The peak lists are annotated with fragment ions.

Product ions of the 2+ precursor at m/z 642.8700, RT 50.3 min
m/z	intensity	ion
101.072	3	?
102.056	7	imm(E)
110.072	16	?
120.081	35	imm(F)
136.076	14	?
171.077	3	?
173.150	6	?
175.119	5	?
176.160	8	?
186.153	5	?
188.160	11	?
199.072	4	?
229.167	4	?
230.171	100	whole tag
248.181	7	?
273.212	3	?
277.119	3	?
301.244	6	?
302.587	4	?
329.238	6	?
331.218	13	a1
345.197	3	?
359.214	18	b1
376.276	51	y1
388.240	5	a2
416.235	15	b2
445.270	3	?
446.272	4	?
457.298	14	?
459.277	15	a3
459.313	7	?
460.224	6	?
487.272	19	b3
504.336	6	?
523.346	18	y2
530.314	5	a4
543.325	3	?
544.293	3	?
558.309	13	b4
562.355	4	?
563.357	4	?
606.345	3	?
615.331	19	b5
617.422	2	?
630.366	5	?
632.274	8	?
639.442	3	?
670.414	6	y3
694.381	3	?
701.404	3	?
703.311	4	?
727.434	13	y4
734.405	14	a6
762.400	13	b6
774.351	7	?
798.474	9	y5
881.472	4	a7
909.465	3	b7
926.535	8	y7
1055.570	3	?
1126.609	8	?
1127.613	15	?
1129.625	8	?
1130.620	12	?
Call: [+229.1629]-EGAAGFFK[+229.1629]
Confidence in the match: 90%
PTMs: a TMT 6/10/11-plex tag on the N-terminus and a TMT 6/10/11-plex tag on K8
Backbone bonds with an ion: 7 of 7
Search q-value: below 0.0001

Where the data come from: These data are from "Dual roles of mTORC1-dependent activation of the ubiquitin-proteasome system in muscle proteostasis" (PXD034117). Species: Mus musculus. Sample conditions: material: skeletal muscle. Cleaved with trypsin. The experiment used Q Exactive HF as its mass spectrometer.